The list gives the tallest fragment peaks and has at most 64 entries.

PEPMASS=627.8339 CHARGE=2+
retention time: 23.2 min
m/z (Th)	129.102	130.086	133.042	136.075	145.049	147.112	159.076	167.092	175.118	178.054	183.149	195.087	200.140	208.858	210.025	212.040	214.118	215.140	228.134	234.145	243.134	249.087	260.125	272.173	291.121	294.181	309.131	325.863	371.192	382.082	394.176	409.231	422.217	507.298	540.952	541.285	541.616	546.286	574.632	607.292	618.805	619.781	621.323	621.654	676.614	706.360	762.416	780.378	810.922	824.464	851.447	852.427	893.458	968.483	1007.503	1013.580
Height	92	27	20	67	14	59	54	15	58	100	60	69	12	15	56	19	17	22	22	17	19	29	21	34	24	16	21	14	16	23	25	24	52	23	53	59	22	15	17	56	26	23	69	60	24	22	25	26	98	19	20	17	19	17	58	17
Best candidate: HGNIIIGGVC[+57.0215]SK
Match probability: 0.99
Mods: carbamidomethylation on C10; Chemical formula: C53H91N17O16S; Calculated monoisotopic mass: 1253.6550 Da; Share of listed intensity explained: 28%; Bond coverage: 8 of 11; Source protein: Colossin-D (colD, Q54NU3); Location: 691-702; Precursor neutral mass: 1253.653 Da; Order not fixed by the main ion series: H1-G2
Identified fragments: {"y1": 147.11, "y2": 234.15, "y3": 394.18, "y6": 607.29, "b2": 195.09, "b3": 309.13, "b4": 422.22, "b8": 762.42, "y1-H2O": 129.10, "y1-NH3": 130.09, "b3-H2O": 291.12, "a2": 167.09, "int GGV": 214.12, "int IGG": 228.13, "imm(C(cam))": 133.04}

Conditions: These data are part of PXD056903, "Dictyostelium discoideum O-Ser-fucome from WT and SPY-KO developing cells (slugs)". Organism: Dictyostelium discoideum. Experimental condition: strain: AX3; genotype: wild type; treatment: immunoprecipitation with anti-O-Ser-fucose antibody; extract: anti-FOS immunoprecipitate. The proteins were cleaved with trypsin. Acquisition details: instrument Q Exactive Plus, fragmentation HCD.